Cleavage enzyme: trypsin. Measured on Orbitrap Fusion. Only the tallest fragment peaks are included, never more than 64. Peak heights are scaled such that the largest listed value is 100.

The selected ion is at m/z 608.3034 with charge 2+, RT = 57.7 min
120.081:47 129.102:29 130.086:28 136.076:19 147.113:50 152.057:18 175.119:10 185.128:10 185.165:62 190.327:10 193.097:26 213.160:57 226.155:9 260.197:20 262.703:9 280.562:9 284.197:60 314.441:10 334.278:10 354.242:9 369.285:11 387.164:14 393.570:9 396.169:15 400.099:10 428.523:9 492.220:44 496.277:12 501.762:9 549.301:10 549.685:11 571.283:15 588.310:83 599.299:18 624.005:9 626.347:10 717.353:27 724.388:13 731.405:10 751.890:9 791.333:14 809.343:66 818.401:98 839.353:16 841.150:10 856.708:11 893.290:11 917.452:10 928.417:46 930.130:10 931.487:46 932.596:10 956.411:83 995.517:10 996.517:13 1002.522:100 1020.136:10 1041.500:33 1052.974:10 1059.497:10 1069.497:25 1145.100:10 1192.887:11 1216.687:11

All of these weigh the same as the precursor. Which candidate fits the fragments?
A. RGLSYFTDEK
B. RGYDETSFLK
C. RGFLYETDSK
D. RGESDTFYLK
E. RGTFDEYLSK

Best fit: B
In terms of matched b and y ions, the counts are 5 for A, 8 for B, 3 for C, 5 for D and 3 for E.

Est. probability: 0.99
Ions assigned: b8 = 956.41 | b7 = 809.34 | y1 = 147.11 | Imm-F = 120.08 | a8 = 928.42 | b4 = 492.22 | a9 = 1041.50 | y1-H2O = 129.10 | y1-NH3 = 130.09 | b9 = 1069.50 | y2 = 260.20 | Imm-Y = 136.08 | p-H2O^2+ = 599.30 | b7-H2O^2+ = 396.17 | b7-H2O = 791.33 | y6 = 724.39 | y9 = 1059.50
Probably mixed in: VLALTEPQTSR [z=2] - y1 = 175.12 | b2 = 213.16 | b3 = 284.20 | y5 = 588.31 | y6 = 717.35 | y7 = 818.40 | y8 = 931.49 | y9 = 1002.52